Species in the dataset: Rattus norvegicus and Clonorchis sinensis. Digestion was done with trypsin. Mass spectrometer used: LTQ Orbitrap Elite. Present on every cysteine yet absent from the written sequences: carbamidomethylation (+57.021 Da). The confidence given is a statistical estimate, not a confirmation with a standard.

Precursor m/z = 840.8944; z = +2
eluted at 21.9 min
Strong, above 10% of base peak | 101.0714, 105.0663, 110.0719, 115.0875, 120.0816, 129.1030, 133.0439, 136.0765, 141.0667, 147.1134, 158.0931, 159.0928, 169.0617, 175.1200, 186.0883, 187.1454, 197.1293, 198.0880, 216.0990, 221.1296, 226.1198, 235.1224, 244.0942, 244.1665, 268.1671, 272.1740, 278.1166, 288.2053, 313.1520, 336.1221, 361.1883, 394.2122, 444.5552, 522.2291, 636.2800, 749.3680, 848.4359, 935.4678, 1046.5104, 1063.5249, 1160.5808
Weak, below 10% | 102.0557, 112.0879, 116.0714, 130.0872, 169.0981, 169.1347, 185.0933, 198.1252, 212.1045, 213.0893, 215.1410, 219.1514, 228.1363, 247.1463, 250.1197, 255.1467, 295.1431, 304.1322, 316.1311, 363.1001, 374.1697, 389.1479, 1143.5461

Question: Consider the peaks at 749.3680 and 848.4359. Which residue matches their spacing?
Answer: gap=99.0679; residue=valine (V); residue mass=99.0684

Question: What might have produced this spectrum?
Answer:
1. ANYGDPQSVLNMSER (prob. 99%)

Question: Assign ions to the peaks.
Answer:
| m/z | ion |
|---|---|
| 136.0765 | Y immonium |
| 1160.5808 | y10 |
| 175.1200 | y1 |
| 186.0883 | b2 |
| 935.4678 | y8 |
| 749.3680 | y6 |
| 158.0931 | a2 |
| 169.0617 | b2-NH3 |
| 313.1520 | int(PQS) |
| 101.0714 | Q immonium |
| 1063.5249 | y9 |
| 336.1221 | int(YGD) |
| 848.4359 | y7 |
| 636.2800 | y5 |
| 102.0557 | E immonium |
| 112.0879 | R-NH3 immonium |
| 389.1479 | b4-NH3 |
| 374.1697 | y3-NH3 |
| 1143.5461 | y10-NH3 |
| 295.1431 | int(PQS-H2O) |